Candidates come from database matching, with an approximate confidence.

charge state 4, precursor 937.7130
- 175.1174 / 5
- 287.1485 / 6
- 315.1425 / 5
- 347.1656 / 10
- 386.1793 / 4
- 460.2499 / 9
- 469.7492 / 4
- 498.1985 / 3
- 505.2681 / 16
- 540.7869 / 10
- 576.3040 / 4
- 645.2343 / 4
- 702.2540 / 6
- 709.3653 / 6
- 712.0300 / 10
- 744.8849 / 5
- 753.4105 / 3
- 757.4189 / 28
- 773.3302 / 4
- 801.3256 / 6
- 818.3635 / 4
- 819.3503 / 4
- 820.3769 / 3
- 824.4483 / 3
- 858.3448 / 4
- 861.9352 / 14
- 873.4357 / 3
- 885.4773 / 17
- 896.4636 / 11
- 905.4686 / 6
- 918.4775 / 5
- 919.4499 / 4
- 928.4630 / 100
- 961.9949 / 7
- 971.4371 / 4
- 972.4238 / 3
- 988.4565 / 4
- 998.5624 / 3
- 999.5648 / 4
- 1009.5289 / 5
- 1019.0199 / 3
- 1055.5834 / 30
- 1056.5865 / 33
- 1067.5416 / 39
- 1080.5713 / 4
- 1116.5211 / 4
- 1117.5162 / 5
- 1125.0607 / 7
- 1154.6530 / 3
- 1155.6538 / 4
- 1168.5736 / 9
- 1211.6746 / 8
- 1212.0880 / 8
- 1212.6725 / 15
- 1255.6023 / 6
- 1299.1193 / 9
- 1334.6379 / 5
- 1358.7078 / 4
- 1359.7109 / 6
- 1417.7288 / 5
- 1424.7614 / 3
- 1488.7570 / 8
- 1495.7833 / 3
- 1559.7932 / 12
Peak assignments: 175.1174 = y1 | 1417.7288 = y13 | 709.3653 = y13^2 | 1488.7570 = y14 | 744.8849 = y14^2 | 861.9352 = y16^2 | 918.4775 = y17^2 | 961.9949 = y18^2 | 1019.0199 = y19^2 | 1067.5416 = y20^2 | 712.0300 = y20^3 | 1125.0607 = y21^2 | 1168.5736 = y22^2 | 1212.0880 = y23^2 | 1255.6023 = y24^2 | 1299.1193 = y25^2 | 1334.6379 = y26^2 | 753.4105 = b7 | 824.4483 = b8 | 1009.5289 = b10 | 1080.5713 = b11
Putative IDs:
  TPIAQLEANAAASSSSDPNSLSFAPVTHHNASGLTQR: 0.90
Mods: none
Calculated mass: 3746.8248 Da
Share of listed intensity explained: 28%
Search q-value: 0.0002
Stretches of unproven order: T1-E7, N9-A10, S22-F23, P25-Q36

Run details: Species listed for the study: Yarrowia lipolytica and Rhodotorula toruloides. Sample details: strain: IFO0880; material: cells; method: label-free data-dependent acquisition, Orbitrap Fusion Lumos. Proteins were cut into peptides with trypsin. The experiment used HCD for fragmentation.